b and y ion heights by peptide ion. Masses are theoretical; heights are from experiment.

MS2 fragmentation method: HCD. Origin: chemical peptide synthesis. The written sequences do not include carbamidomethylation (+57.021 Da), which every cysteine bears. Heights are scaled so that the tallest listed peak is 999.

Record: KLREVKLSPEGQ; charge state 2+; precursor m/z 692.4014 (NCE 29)
147.076; 430 <y1>
204.098; 100 <y2>
242.186; 50 <b2>
333.140; 30 <y3>
398.287; 70 <b3>
430.193; 999 <y4>
477.808; 70 <b8++>
517.225; 460 <y5>
526.335; 110 <b9++>
527.330; 40 <b4>
571.812; 250 <y10++>
590.856; 799 <b10++>
619.367; 559 <b11++>
628.354; 779 <y11++>
630.309; 50 <y6>
754.493; 230 <b6>
758.404; 110 <y7>
857.473; 40 <y8>
867.577; 390 <b7>
954.609; 480 <b8>
1142.616; 50 <y10>
1180.705; 40 <b10>
1237.726; 90 <b11>

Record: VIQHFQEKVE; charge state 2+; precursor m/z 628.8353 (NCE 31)
148.060; 230 <y1>
213.160; 360 <b2>
247.129; 440 <y2>
341.218; 190 <b3>
375.224; 160 <y3>
458.730; 190 <y7++>
478.277; 220 <b4>
504.266; 90 <y4>
505.775; 410 <b8++>
522.759; 180 <y8++>
555.309; 999 <b9++>
579.301; 260 <y9++>
625.346; 210 <b5>
632.325; 170 <y5>
753.404; 290 <b6>
779.393; 260 <y6>
882.447; 619 <b7>
916.452; 380 <y7>
1010.542; 310 <b8>
1044.511; 200 <y8>

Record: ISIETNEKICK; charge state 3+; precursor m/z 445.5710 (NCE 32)
147.113; 220 <y1>
201.123; 999 <b2>
307.143; 569 <y2>
396.208; 70 <y6++>
420.228; 300 <y3>
446.731; 380 <y7++>
511.253; 490 <y8++>
548.323; 270 <y4>
567.795; 250 <y9++>
611.311; 370 <y10++>
677.365; 190 <y5>
791.408; 310 <y6>
892.456; 649 <y7>
915.478; 50 <b8>
1021.498; 689 <y8>

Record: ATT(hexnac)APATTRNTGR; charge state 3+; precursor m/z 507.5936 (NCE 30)
173.092; 200 <b2>
175.119; 170 <y1>
232.140; 20 <y2>
333.188; 20 <y3>
352.694; 20 <y6++>
438.736; 20 <y8++>
447.231; 50 <y4>
487.262; 999 <y9++>
522.781; 490 <y10++>
674.844; 30 <y11++>
817.394; 30 <b7>
973.517; 200 <y9>